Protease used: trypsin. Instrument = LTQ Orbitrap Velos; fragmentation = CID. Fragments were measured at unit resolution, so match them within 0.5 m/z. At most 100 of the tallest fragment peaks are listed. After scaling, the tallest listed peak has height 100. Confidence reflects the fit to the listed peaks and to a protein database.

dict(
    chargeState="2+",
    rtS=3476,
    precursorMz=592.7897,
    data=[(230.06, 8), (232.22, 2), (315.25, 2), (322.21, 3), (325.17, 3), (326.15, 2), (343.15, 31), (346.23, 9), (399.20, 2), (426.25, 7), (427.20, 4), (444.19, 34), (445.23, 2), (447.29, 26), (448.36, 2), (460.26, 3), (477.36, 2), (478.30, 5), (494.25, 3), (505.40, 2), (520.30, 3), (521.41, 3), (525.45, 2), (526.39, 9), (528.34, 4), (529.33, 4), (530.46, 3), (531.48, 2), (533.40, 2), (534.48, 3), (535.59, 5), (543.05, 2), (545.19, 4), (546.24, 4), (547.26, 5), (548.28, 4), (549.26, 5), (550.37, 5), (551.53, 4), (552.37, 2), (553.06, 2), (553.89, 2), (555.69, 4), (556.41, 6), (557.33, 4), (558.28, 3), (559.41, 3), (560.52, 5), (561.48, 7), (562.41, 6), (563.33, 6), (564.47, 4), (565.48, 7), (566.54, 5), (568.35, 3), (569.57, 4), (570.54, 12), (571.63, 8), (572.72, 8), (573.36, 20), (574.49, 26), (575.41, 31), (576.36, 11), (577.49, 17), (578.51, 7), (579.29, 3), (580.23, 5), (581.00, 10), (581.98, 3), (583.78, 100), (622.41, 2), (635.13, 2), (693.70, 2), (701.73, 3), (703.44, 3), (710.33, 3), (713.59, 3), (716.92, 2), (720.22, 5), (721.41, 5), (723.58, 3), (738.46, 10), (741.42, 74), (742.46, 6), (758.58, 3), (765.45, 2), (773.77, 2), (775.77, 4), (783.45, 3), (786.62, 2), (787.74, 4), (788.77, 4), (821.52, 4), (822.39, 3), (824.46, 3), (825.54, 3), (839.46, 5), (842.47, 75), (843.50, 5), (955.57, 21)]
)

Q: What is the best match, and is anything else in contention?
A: {"NDLTFFTNGR": 0.99}

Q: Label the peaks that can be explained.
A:
mz,ion
232.22,y2
346.23,y3
447.29,y4
741.42,y6
842.47,y7
955.57,y8
230.06,b2
343.15,b3
444.19,b4
738.46,b6
839.46,b7
824.46,y7-H2O
325.17,b3-H2O
426.25,b4-H2O
573.36,b5-H2O
721.41,b6-NH3
315.25,a3
583.78,prec-H2O^2
445.23,b4 M+1
448.36,y4 M+1
742.46,y6 M+1
843.50,y7 M+1

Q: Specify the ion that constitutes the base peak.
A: That's prec-H2O^2 at m/z 583.78, in other words the whole peptide after loss of water.

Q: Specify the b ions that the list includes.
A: b2, b3, b4, b6 and b7.